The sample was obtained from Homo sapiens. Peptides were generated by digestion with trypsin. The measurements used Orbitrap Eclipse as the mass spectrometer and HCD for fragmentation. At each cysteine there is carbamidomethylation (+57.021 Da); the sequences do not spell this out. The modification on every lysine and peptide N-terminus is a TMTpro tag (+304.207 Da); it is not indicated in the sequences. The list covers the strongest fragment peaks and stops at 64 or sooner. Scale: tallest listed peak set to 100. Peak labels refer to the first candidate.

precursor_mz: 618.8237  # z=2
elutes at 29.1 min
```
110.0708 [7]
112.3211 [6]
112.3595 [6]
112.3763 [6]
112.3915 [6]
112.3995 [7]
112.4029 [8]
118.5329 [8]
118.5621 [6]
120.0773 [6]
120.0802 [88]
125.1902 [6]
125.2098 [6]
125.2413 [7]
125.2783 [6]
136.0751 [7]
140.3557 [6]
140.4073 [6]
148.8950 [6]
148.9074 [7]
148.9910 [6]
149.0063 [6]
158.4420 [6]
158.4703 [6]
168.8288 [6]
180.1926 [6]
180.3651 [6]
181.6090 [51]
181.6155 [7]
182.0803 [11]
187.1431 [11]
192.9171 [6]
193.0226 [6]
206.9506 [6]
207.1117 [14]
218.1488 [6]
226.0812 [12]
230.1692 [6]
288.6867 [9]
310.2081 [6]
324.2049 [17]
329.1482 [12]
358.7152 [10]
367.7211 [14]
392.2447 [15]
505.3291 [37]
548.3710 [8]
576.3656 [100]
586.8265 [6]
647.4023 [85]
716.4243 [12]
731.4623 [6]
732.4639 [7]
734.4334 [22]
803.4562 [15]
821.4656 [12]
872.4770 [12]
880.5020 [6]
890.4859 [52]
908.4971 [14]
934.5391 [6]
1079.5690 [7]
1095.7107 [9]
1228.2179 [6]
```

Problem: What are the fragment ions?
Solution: 120.0802 = imm(F); 136.0751 = imm(Y); 182.0803 = y1; 329.1482 = y2; 392.2447 = b1; 505.3291 = b2; 548.3710 = a3; 576.3656 = b3; 647.4023 = b4; 716.4243 = b5-H2O; 734.4334 = b5; 803.4562 = b6-H2O; 821.4656 = b6; 880.5020 = a7; 890.4859 = b7-H2O; 908.4971 = b7

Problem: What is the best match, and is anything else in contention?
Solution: SLAASSSFY, probability 99%

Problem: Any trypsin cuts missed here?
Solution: None were missed.

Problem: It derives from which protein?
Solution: Mannosyl-oligosaccharide glucosidase (MOGS, Q13724), residues 730 to 738.

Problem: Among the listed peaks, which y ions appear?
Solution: y1 and y2.